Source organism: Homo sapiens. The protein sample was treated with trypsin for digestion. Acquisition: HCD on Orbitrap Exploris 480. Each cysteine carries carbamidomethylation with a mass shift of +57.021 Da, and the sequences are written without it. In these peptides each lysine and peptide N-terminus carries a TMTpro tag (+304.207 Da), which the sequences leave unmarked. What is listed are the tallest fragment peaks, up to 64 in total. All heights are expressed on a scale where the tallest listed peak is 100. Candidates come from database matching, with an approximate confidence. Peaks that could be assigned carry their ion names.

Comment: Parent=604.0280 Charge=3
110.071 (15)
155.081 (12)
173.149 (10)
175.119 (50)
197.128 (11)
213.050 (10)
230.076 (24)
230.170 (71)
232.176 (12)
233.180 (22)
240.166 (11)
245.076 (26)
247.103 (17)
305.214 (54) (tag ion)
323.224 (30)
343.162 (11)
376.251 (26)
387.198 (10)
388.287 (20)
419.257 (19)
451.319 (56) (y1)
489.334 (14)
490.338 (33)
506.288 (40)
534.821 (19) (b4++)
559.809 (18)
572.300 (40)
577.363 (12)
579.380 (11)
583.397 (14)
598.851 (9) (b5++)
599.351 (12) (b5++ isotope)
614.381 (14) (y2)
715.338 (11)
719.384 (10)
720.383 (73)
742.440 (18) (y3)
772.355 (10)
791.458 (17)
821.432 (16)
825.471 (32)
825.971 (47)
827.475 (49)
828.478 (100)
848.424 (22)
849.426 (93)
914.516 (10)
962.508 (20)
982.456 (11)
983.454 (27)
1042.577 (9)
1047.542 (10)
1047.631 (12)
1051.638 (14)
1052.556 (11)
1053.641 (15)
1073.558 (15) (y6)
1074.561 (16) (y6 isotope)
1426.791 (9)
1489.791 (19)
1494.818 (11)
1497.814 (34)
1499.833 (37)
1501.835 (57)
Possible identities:
#1 KMAEQYK - probable, 90%
PTMs: only the fixed ones | Formula: C63[13C]21H139N13[15N]6O21S | Precursor mass error: -1.0 ppm | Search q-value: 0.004 | Order taken from the database: M2-E4